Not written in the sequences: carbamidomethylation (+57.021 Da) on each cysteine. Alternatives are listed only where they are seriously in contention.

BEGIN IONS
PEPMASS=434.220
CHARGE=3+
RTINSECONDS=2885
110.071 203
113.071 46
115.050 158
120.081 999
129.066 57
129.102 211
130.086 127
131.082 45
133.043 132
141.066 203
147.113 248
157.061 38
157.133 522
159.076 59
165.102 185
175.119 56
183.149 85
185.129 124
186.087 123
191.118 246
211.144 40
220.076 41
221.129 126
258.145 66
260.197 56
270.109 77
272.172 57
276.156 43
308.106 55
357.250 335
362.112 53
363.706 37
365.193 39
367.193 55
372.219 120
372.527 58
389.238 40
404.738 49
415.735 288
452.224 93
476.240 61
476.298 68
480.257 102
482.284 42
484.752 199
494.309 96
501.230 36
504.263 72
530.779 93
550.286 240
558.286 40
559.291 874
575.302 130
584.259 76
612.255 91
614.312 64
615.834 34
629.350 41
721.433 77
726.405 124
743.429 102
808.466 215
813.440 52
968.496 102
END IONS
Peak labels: 147.11: y1, 260.20: y2, 357.25: y3, 494.31: y4, 721.43: y6, 808.47: y7, 404.74: y7(2+), 968.50: y8, 484.75: y8(2+), 558.29: y9(2+), 372.53: y9(3+), 115.05: b2, 186.09: b3, 129.10: y1-18, 130.09: y1-17, 476.30: y4-18, 476.24: y8-17(2+), 362.11: internal CSN, 365.19: internal NLH, 452.22: internal SNLH, 110.07: imm. H, 120.08: imm. F, 133.04: imm. C(cam)
Match: GGAFCSNLHPIK
Estimated probability: 99%
Mods: only the fixed ones
Formula: C57H89N17O16S
Theoretical neutral mass: 1299.6394 Da
Cleavages seen: 9 of 11
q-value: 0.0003
Measured neutral mass: 1299.638 Da
Order not shown by the fragments: N7-L8
Likely co-fragmented peptide: LKDGAELADIEK, 3+, precursor 434.57. Ions: 276.16: y2, 389.24: y3, 504.26: y4, 575.30: y5, 614.31: b6

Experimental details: Digestion was done with trypsin. Spectra were recorded on Orbitrap Exploris 480 using HCD fragmentation.